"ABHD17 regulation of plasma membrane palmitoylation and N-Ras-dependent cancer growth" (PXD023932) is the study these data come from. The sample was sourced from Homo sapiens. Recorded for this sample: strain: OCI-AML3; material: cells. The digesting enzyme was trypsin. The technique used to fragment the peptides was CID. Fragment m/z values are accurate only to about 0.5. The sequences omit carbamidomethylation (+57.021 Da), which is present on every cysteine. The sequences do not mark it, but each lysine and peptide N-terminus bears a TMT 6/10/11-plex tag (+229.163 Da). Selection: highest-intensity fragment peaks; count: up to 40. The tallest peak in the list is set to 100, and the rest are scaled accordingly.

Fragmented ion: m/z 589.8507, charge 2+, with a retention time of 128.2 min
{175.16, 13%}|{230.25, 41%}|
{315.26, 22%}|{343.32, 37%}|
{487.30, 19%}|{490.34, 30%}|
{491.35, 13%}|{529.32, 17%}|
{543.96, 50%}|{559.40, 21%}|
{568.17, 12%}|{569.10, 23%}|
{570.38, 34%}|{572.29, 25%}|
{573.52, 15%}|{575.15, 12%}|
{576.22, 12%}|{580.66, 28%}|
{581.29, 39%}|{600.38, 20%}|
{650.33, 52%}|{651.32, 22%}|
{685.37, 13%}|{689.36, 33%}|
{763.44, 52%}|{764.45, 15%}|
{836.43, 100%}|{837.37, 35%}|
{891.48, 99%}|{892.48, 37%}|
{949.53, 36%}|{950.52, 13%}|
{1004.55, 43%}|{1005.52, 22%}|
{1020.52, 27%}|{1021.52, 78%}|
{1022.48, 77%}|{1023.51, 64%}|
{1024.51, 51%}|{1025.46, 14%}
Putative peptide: LFCLQLR
Estimated confidence: 0.99
Molecular formula: C51[13C]4H92N13[15N]O12S | Theoretical neutral mass: 1177.6844 Da | Precursor mass error: +2.0 ppm | Matched intensity: 50% | Bond coverage: 6 of 6 | Organism: Homo sapiens | Measured neutral mass: 1177.687 Da
Fragment matches:
{175.16, 13%} [y1]|{230.25, 41%} [n/a]|
{315.26, 22%} [a1]|{343.32, 37%} [b1]|
{487.30, 19%} [n/a]|{490.34, 30%} [b2]|
{491.35, 13%} [b2 M+1]|{529.32, 17%} [y4]|
{543.96, 50%} [n/a]|{559.40, 21%} [n/a]|
{568.17, 12%} [n/a]|{569.10, 23%} [n/a]|
{570.38, 34%} [n/a]|{572.29, 25%} [n/a]|
{573.52, 15%} [n/a]|{575.15, 12%} [n/a]|
{576.22, 12%} [n/a]|{580.66, 28%} [n/a]|
{581.29, 39%} [precursor-H2O++]|{600.38, 20%} [n/a]|
{650.33, 52%} [b3]|{651.32, 22%} [b3 M+1]|
{685.37, 13%} [n/a]|{689.36, 33%} [y5]|
{763.44, 52%} [b4]|{764.45, 15%} [b4 M+1]|
{836.43, 100%} [y6]|{837.37, 35%} [y6 M+1]|
{891.48, 99%} [b5]|{892.48, 37%} [b5 M+1]|
{949.53, 36%} [n/a]|{950.52, 13%} [n/a]|
{1004.55, 43%} [b6]|{1005.52, 22%} [b6 M+1]|
{1020.52, 27%} [n/a]|{1021.52, 78%} [n/a]|
{1022.48, 77%} [n/a]|{1023.51, 64%} [n/a]|
{1024.51, 51%} [n/a]|{1025.46, 14%} [n/a]